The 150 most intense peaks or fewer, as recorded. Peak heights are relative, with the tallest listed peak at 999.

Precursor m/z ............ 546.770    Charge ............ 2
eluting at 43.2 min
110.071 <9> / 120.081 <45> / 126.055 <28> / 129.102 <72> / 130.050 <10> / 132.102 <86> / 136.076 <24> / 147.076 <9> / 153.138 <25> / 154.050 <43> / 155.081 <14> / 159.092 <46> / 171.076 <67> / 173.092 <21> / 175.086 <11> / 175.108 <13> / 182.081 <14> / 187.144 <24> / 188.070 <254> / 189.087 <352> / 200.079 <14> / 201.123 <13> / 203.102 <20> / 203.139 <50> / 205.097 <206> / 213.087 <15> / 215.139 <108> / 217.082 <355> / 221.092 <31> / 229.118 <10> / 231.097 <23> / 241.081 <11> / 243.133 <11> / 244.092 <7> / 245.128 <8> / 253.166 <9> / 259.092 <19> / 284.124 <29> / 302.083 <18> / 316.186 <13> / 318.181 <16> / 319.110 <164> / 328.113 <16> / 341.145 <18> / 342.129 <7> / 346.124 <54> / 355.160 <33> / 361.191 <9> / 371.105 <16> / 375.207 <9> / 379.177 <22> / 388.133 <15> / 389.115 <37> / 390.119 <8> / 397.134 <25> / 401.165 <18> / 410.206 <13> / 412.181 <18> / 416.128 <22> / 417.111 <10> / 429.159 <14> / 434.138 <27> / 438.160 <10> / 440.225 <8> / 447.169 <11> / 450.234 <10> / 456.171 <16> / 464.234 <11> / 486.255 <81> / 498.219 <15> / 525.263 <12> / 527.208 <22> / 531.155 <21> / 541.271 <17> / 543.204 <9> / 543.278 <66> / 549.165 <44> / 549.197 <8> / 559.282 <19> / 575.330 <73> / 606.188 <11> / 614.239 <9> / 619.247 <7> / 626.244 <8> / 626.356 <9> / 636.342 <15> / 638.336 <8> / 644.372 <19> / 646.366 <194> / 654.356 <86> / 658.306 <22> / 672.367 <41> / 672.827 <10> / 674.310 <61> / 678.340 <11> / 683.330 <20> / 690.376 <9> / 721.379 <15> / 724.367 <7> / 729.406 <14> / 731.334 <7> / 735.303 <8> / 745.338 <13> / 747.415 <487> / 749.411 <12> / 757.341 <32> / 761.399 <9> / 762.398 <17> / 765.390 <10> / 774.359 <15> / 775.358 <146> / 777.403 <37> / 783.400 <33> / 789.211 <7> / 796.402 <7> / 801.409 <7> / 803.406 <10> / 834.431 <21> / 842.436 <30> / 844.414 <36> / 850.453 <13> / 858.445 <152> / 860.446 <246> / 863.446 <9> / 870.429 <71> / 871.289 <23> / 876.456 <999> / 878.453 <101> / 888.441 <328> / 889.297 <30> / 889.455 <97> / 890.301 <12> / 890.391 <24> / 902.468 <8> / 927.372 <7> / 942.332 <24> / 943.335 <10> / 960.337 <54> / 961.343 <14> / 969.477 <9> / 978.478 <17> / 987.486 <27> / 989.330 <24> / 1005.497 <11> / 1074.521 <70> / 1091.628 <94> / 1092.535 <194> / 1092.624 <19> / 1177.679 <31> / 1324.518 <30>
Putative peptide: SEETARTLW
Probability correct: 99%
Modifications: none; Monoisotopic mass: 1091.5247 Da; Share of listed intensity explained: 59%; Cleavages seen: 8 of 8; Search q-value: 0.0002; Protein's organism: Homo sapiens; Precursor neutral mass: 1091.525 Da; Residues the ladder does not order: none
Fragment matches: 205.10 y(1) | 318.18 y(2) | 575.33 y(4) | 646.37 y(5) | 747.42 y(6) | 876.46 y(7) | 1005.50 y(8) | 217.08 b(2) | 346.12 b(3) | 447.17 b(4) | 674.31 b(6) | 775.36 b(7) | 888.44 b(8) | 729.41 y(6)-H2O | 858.45 y(7)-H2O | 987.49 y(8)-H2O | 328.11 b(3)-H2O | 429.16 b(4)-H2O | 757.34 b(7)-H2O | 379.18 b(7)-H2O++ | 870.43 b(8)-H2O | 189.09 a(2) | 860.45 a(8) | 1092.54 precursor | 155.08 internal-TA-H2O | 173.09 internal-TA | 187.14 internal-TL-CO | 203.10 internal-ET-CO | 213.09 internal-ET-H2O | 215.14 internal-TL | 231.10 internal-ET | 241.08 internal-EE-H2O | 259.09 internal-EE | 159.09 imm W

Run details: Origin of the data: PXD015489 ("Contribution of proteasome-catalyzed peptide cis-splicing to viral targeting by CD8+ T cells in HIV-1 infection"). This one is from Homo sapiens. Recorded for this sample: strain: C8166; material: T cell line cells; treatment: uninfected; extract: HLA class I-bound peptides (W6/32 immunoprecipitation). Protease treatment was omitted before the peptides were measured. Instrument | Orbitrap Fusion Lumos.